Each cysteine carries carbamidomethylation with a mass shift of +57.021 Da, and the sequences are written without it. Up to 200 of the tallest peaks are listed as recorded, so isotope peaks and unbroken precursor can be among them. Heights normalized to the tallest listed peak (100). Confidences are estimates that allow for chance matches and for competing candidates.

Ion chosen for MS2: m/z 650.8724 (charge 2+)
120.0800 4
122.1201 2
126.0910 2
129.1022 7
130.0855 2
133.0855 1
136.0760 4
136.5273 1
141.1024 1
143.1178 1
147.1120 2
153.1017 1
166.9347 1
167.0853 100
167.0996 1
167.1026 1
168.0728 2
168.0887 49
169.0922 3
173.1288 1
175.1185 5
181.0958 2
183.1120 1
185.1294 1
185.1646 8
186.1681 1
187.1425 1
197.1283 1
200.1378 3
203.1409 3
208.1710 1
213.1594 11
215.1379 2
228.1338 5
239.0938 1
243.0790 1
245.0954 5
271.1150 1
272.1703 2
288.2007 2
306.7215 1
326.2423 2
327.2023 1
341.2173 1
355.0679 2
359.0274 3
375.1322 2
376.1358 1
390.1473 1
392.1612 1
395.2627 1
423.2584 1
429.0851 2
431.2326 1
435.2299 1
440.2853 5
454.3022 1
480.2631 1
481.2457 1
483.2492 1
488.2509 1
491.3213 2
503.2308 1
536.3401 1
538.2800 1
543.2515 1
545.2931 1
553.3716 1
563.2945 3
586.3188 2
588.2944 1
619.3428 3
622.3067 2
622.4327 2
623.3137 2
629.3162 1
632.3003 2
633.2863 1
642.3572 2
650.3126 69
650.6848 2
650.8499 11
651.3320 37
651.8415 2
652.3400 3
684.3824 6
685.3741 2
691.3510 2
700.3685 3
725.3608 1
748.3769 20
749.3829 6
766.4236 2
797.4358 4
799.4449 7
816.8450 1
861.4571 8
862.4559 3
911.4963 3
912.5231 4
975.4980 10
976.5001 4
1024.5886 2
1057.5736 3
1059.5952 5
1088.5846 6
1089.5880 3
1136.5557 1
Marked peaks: 175.1185 y1+ +R, 288.2007 y2+ +L, 563.2945 y4+ +QM(ox), 691.3510 y5+ +Q, 748.3769 y6+ +G, 861.4571 y7+ +I, 431.2326 y7++, 975.4980 y8+ +N, 488.2509 y8++, 1088.5846 y9+ +L, 213.1594 b2+ +VL, 326.2423 b3+ +L, 440.2853 b4+ +N, 553.3716 b5+ +I, 911.4963 y8-CH4SO+, 1024.5886 y9-CH4SO+, 423.2584 b4-NH3+, 536.3401 b5-NH3+, 185.1646 a2+, 642.3572 p-NH3++, 341.2173 int(LLN), 454.3022 int(LLNI), 186.1681 a2+ isotope, 749.3829 y6+ isotope, 862.4559 y7+ isotope, 976.5001 y8+ isotope, 1089.5880 y9+ isotope
Assignment: VLLNIGQQM(ox)LR (0.99)
Monoisotopic mass: 1299.7333 Da | Error: -2.3 ppm | From protein: High affinity cationic amino acid transporter 1 (SLC7A1, P30825) | Residues: 5-15

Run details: The biological material was derived from Homo sapiens. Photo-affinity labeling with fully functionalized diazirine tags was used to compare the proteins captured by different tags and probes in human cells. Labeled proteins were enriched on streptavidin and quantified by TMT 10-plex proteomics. The digesting enzyme was trypsin. Run on Orbitrap Fusion Lumos, fragmented with HCD.